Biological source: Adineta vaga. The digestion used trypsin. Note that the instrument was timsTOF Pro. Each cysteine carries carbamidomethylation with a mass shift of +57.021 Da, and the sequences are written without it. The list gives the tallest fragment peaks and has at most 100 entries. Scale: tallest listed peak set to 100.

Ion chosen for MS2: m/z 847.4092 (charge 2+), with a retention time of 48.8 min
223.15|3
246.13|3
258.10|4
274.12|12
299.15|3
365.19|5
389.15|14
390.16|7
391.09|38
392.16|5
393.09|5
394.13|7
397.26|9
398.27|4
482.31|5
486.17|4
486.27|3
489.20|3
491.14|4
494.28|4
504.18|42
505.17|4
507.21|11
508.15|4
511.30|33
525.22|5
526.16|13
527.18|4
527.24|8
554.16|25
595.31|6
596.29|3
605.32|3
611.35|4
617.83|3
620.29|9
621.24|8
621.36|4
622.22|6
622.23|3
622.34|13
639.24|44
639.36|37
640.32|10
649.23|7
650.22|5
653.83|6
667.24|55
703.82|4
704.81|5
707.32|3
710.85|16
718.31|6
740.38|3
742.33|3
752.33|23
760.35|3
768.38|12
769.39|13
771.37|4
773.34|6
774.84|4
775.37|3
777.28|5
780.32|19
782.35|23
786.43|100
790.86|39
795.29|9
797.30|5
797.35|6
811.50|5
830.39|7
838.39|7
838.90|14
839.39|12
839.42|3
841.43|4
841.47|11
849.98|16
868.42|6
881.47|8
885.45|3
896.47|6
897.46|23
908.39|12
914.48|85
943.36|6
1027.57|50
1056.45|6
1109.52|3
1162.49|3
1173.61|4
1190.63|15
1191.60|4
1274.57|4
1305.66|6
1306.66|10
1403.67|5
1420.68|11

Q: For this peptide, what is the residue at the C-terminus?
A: Residue: lysine (K).

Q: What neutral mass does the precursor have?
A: Using (m/z − 1.00728) × 2, the mass is 1692.804 Da.

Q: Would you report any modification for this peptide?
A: No modification to report.

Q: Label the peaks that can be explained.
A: y3 +HLK = 397.26 | y4 +N = 511.30 | y5 +Q = 639.36 | y6 +F = 786.43 | y7 +Q = 914.48 | y8 +L = 1027.57 | y9 +Y = 1190.63 | y10 +D = 1305.66 | y11 +D = 1420.68 | y11^2 = 710.85 | y12^2 +C = 790.86 | b2 +IC = 274.12 | b3 +D = 389.15 | b4 +D = 504.18 | b5 +Y = 667.24 | b6 +L = 780.32 | b7 +Q = 908.39 | y5-NH3 = 622.34 | y7-NH3 = 897.46 | y9-NH3 = 1173.61 | y11-NH3 = 1403.67 | y12-NH3^2 = 782.35 | b4-H2O = 486.17 | b5-H2O = 649.23 | a5 = 639.24 | a6 = 752.33 | precursor-H2O^2 = 838.39 | precursor-NH3^2 = 838.90 | internal NHL = 365.19 | internal CDD = 391.09 | internal DDY = 394.13 | internal DDYL = 507.21 | internal FQNH = 527.24 | internal CDDY = 554.16

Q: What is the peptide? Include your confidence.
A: {"ICDDYLQFQNHLK": 0.99}